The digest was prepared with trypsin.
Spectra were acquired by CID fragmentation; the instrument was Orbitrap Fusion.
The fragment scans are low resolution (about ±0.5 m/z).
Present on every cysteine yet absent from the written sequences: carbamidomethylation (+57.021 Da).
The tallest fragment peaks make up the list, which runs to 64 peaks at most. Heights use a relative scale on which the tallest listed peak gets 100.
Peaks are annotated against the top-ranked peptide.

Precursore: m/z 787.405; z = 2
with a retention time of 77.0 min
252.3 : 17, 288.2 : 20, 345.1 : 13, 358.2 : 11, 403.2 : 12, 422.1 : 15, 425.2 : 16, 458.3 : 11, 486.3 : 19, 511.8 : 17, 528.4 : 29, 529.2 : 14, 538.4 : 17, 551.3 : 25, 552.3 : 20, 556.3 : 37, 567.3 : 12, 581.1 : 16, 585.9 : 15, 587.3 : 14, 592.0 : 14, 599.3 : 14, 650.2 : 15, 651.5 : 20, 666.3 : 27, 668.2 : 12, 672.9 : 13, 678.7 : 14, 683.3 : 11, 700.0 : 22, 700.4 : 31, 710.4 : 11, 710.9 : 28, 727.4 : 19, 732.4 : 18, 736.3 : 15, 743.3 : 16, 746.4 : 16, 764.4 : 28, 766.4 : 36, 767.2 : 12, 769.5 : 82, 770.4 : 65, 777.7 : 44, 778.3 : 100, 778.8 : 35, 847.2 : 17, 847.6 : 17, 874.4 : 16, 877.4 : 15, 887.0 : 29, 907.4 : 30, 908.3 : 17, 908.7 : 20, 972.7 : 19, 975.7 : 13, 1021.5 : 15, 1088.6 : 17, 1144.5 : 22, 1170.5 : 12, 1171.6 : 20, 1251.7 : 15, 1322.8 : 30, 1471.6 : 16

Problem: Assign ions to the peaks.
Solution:
700.4	y6
847.6	y7
975.7	y8
1088.6	y9
1251.7	y10
1322.8	y11
252.3	b2
486.3	b4
599.3	b5
727.4	b6
874.4	b7
358.2	y3-H2O
710.4	b6-NH3
458.3	a4
778.3	parent-H2O(2+)

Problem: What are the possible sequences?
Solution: HNAYLQFPNLQTK (near certain)

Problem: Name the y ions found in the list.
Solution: y6, y7, y8, y9, y10 and y11.